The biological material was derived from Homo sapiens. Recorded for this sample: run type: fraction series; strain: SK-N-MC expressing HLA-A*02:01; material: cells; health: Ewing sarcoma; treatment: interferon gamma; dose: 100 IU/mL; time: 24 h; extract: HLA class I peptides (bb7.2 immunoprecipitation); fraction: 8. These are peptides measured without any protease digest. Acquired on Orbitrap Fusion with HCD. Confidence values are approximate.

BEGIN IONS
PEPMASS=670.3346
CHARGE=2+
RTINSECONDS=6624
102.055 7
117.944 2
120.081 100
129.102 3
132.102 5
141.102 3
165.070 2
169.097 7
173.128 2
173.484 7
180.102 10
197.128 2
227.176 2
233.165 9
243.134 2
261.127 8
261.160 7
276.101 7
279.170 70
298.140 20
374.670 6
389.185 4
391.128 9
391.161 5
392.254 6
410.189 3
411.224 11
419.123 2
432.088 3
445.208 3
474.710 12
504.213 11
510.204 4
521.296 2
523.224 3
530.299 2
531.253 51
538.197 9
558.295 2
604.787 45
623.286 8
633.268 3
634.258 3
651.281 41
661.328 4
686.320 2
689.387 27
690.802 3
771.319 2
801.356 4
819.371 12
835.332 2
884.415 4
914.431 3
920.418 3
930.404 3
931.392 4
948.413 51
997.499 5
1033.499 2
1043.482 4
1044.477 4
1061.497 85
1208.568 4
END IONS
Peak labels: y(1) +L 132.102, y(2) +F 279.170, y(3) +I 392.254, y(4) +E 521.296, y(6) +PA 689.387, b(2) +IM(ox) 261.127, b(3) +Q 389.185, b(4) +D 504.213, b(5) +F 651.281, b(7) +PA 819.371, b(8) +E 948.413, b(9) +I 1061.497, b(10) +F 1208.568, y(2)-H2O 261.160, b(2)-CH4SO 197.128, b(5)-H2O 633.268, b(5)-NH3 634.258, b(7)-H2O 801.356, b(8)-CH4SO 884.415, b(8)-H2O 930.404, b(8)-NH3 931.392, b(9)-CH4SO 997.499, b(9)-H2O 1043.482, b(9)-NH3 1044.477, a(5) 623.286, a(8) 920.418, a(9) 1033.499, precursor-H2O++ 661.328, int PA-CO 141.102, int PA 169.097, int EI 243.134, int M(ox)Q 276.101, int PAE 298.140, int M(ox)QD 391.128, int QDF 391.161, int PAEI 411.224, int FPAE 445.208, int M(ox)QDF 538.197, int PAEIF 558.295, E immonium 102.055, F immonium 120.081
Best candidate: IM(ox)QDFPAEIFL, firm, 99%
PTMs: oxidation on M2 | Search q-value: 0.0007 | Protein: Rotatin (RTTN, Q86VV8) | Protein positions: 214-224 | Measured neutral mass: 1338.655 Da